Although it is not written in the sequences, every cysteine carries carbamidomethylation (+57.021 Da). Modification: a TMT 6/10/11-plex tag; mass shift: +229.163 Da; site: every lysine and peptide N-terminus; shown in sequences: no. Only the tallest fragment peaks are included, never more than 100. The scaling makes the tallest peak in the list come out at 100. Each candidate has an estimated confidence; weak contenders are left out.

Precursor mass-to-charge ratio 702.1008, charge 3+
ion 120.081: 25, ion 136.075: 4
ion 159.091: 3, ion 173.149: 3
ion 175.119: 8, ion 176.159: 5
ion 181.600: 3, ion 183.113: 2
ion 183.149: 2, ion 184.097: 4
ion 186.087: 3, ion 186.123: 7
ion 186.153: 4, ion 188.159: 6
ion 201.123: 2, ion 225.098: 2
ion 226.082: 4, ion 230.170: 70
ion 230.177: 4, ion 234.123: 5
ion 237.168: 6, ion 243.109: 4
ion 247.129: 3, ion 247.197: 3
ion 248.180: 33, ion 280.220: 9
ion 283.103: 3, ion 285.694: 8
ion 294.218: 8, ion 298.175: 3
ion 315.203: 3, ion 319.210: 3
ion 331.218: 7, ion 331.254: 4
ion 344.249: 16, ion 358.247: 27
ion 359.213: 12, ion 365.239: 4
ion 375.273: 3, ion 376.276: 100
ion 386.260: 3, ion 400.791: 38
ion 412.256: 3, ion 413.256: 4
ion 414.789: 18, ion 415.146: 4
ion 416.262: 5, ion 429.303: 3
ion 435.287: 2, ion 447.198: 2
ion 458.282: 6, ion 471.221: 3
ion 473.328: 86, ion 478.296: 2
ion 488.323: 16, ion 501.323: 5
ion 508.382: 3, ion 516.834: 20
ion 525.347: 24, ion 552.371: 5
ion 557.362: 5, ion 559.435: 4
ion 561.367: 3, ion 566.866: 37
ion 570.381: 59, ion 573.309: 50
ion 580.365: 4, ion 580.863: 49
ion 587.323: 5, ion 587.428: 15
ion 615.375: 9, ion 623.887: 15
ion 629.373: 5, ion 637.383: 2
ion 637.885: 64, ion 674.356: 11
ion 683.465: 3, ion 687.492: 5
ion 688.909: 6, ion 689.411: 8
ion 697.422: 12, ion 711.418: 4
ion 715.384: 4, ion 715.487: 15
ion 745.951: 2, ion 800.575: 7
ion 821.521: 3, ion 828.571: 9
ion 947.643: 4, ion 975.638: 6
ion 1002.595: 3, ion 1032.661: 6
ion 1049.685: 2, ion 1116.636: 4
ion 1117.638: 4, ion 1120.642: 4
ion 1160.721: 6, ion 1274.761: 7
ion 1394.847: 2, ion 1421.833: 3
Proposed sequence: KQIFGQNFIPPK
Match confidence: 99%
PTMs: only the fixed ones
Chemical formula: C92[13C]12H165N20[15N]3O22
Intensity explained: 58%
Bonds covered: 11 of 11
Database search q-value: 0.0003
Protein match: Plasma membrane calcium-transporting ATPase 2 (Atp2b2, P11506)
Observed mass: 2103.281 Da
Peak identities:
ion	m/z
y1	376.276
y2	473.328
intact tag	230.170
b7^2	637.885
y3	570.381
b6^2	580.863
b2^2	358.247
imm. F	120.081
b5^2	516.834
b3^2	414.789
b4^2	488.323
b2	715.487
b1	587.428
b3	828.571
b1^2	294.218
y3^2	285.694
b7	1274.761
a3	800.575
y2^2	237.168
b4	975.638
b5	1032.661
b6	1160.721
y3-H2O	552.371
a2	687.492
b7-NH3^2	629.373
a4	947.643
b8^2	711.418
internal-QN	243.109
a1	559.435
y4	683.465
internal-GQ	186.087
b8	1421.833
internal-FGQN	447.198

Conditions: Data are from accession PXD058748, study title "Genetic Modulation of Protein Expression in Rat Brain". Derived from Rattus norvegicus. Sample details: material: whole brain. The protease here was trypsin. MS2 spectra: HCD, acquired on Orbitrap Fusion.